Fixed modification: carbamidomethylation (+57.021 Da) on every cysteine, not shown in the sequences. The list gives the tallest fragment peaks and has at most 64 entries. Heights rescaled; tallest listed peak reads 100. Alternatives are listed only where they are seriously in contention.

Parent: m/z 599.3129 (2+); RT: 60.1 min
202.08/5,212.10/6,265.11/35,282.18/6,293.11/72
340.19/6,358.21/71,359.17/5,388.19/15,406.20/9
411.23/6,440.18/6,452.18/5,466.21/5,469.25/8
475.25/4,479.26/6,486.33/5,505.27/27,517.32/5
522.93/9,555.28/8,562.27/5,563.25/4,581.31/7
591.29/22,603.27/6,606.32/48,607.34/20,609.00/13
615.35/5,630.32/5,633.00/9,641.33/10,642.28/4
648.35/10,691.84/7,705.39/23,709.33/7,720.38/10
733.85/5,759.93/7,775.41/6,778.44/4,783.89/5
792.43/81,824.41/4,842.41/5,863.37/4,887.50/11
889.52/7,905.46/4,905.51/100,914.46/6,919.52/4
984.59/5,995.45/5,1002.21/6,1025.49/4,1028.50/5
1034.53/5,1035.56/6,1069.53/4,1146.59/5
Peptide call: YELSVTFPNK (confident, 99%)
Formula: C56H84N12O17
Calculated monoisotopic mass: 1196.6077 Da
Intensity explained: 61%
Protein: histidine kinase (SAMN05444388_104115, A0A1M5MCL4)
Position in protein: 251-260
Precursor neutral mass: 1196.611 Da
Assignments: y8 905.51, y7 792.43, b2 293.11, y3 358.21, y5 606.32, a2 265.11, y4 505.27, y6 705.39, b3-H2O 388.19, y8-H2O 887.50, b3 406.20, y7-NH3 775.41, PN internal 212.10, y9 1034.53, FPN internal 359.17

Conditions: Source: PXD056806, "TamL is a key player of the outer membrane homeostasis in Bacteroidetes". The sample material stems from Flavobacterium johnsoniae. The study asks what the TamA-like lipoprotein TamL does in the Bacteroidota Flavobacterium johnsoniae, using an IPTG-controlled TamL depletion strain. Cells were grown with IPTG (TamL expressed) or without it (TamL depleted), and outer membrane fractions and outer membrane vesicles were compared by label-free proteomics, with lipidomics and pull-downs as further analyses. Sample details: medium: CYE medium. Digestion: trypsin. Note that the instrument was timsTOF Pro.